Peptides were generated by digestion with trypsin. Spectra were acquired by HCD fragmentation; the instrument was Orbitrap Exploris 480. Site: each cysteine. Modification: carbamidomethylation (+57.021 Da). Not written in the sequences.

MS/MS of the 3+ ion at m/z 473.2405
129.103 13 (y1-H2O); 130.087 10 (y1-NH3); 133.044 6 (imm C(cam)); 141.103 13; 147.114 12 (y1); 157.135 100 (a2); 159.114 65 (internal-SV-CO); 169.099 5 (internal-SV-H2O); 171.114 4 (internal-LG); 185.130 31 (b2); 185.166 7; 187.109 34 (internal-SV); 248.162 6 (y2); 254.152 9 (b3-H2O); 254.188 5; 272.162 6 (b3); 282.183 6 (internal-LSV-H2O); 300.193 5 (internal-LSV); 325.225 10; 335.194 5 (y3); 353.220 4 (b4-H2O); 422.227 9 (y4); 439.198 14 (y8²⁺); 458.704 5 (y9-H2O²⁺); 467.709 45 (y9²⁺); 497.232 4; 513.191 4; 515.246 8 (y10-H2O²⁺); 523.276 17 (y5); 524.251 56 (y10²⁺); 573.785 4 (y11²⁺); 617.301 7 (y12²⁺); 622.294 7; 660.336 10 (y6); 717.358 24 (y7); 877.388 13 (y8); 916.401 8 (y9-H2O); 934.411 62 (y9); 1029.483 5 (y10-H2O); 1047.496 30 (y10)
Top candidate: ALSVLGCGHTSSTK
Chance of being right: 99%
Modified residues: only the fixed ones
Explained intensity: 93%
Order taken from the database: A1-L2